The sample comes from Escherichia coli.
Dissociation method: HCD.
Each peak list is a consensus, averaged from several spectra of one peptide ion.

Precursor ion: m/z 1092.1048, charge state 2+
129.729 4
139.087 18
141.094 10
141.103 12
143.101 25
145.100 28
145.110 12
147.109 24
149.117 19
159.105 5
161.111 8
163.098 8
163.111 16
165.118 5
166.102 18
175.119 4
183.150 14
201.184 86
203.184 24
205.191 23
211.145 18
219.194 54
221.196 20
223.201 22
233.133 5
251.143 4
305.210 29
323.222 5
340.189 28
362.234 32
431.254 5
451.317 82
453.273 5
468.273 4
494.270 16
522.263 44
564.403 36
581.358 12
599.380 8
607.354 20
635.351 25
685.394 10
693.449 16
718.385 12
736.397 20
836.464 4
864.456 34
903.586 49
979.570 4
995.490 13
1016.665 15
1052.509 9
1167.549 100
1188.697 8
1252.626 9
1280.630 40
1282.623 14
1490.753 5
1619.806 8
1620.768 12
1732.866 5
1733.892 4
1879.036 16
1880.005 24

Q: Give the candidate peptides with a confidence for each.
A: [iTRAQ8plex]-GC[Carbamidomethyl]LTQMGDIPLEIK[iTRAQ8plex]
Estimated confidence: 99%
Other contenders: none close

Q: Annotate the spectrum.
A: int. IP-CO at 183.150 | int. IP at 211.145 | cleaved tag at 305.210 | int. PLE at 340.189 | b1 at 362.234 | y1 at 451.317 | int. IPLE at 453.273 | a2 at 494.270 | b2 at 522.263 | y2 at 564.403 | a3 at 607.354 | b3 at 635.351 | y3 at 693.449 | b4-H2O at 718.385 | b4 at 736.397 | a5 at 836.464 | b5 at 864.456 | y5 at 903.586 | b6 at 995.490 | y6 at 1016.665 | b7 at 1052.509 | b8 at 1167.549 | y8 at 1188.697 | a9 at 1252.626 | b9 at 1280.630 | b11 at 1490.753 | b12 at 1619.806 | b13 at 1732.866 | b13 M+1 at 1733.892

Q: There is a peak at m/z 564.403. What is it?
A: The ion y2 gives the peak at m/z 564.403; it corresponds to the last 2 residues (IK), charge 1+.